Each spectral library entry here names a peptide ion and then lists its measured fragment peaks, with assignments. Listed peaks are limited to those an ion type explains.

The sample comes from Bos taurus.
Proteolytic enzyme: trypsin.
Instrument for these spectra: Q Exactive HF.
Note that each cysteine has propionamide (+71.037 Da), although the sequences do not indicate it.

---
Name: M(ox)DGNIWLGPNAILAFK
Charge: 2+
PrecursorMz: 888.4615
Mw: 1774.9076
msms:
  - [129.10, 0.070, "y1-H2O"]
  - [130.09, 0.057, "y1-NH3"]
  - [147.11, 0.127, "y1"]
  - [159.09, 0.063, "immonium W"]
  - [199.07, 0.063, "b2-CH4SO"]
  - [263.07, 0.239, "b2"]
  - [283.14, 0.048, "internal PNA"]
  - [287.10, 0.075, "internal DGN"]
  - [294.18, 0.176, "y2"]
  - [320.09, 0.098, "b3"]
  - [340.16, 0.046, "internal GPNA"]
  - [365.22, 0.191, "y3"]
  - [370.14, 0.081, "b4-CH4SO"]
  - [400.18, 0.064, "internal DGNI"]
  - [406.14, 0.102, "a4"]
  - [416.12, 0.067, "b4-H2O"]
  - [417.11, 0.061, "b4-NH3"]
  - [434.13, 0.625, "b4"]
  - [478.30, 0.287, "y4"]
  - [483.22, 0.112, "b5-CH4SO"]
  - [519.22, 0.150, "a5"]
  - [530.19, 0.157, "b5-NH3"]
  - [547.22, 0.489, "b5"]
  - [591.39, 0.073, "y5"]
  - [662.43, 0.047, "y6"]
  - [669.30, 0.081, "b6-CH4SO"]
  - [705.30, 0.056, "a6"]
  - [716.27, 0.097, "b6-NH3"]
  - [733.29, 0.103, "b6"]
  - [782.38, 0.068, "b7-CH4SO"]
  - [829.36, 0.083, "b7-NH3"]
  - [846.38, 0.086, "b7"]
  - [873.52, 0.217, "y8"]
  - [903.41, 0.056, "b8"]
  - [930.54, 1.000, "y9"]
  - [1043.62, 0.525, "y10"]
  - [1229.70, 0.611, "y11"]
  - [1342.78, 0.104, "y12"]
Estimated confidence: high, 99%

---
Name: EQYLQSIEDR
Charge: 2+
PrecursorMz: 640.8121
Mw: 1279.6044
msms:
  - [101.07, 0.091, "immonium Q"]
  - [102.06, 0.207, "a1"]
  - [136.08, 1.000, "immonium Y"]
  - [175.12, 0.729, "y1"]
  - [240.10, 0.653, "b2-H2O"]
  - [242.15, 0.150, "internal LQ"]
  - [249.16, 0.248, "internal YL-CO"]
  - [258.11, 0.427, "b2"]
  - [277.15, 0.205, "internal YL"]
  - [290.15, 0.264, "y2"]
  - [403.16, 0.646, "b3-H2O"]
  - [419.19, 0.127, "y3"]
  - [421.17, 0.150, "b3"]
  - [532.27, 0.169, "y4"]
  - [567.28, 0.100, "y9-H2O²⁺"]
  - [619.31, 0.979, "y5"]
  - [729.34, 0.177, "y6-H2O"]
  - [730.34, 0.313, "y6-NH3"]
  - [747.36, 0.697, "y6"]
  - [860.45, 0.639, "y7"]
  - [1023.51, 0.522, "y8"]
Estimated confidence: high, 99%

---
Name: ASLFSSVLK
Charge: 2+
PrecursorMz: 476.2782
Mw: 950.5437
msms:
  - [72.08, 0.184, "immonium V"]
  - [84.08, 0.080, "immonium K-NH3"]
  - [86.10, 1.000, "immonium L/I"]
  - [120.08, 0.223, "immonium F"]
  - [129.10, 0.072, "y1-H2O"]
  - [131.08, 0.121, "a2"]
  - [147.11, 0.099, "y1"]
  - [159.08, 0.112, "b2"]
  - [173.13, 0.127, "internal SL-CO"]
  - [187.11, 0.049, "internal SV"]
  - [201.12, 0.053, "internal SL"]
  - [254.15, 0.114, "b3-H2O"]
  - [260.20, 0.061, "y2"]
  - [359.26, 0.044, "y3"]
  - [533.33, 0.211, "y5"]
  - [680.40, 0.279, "y6"]
Estimated confidence: high, 99%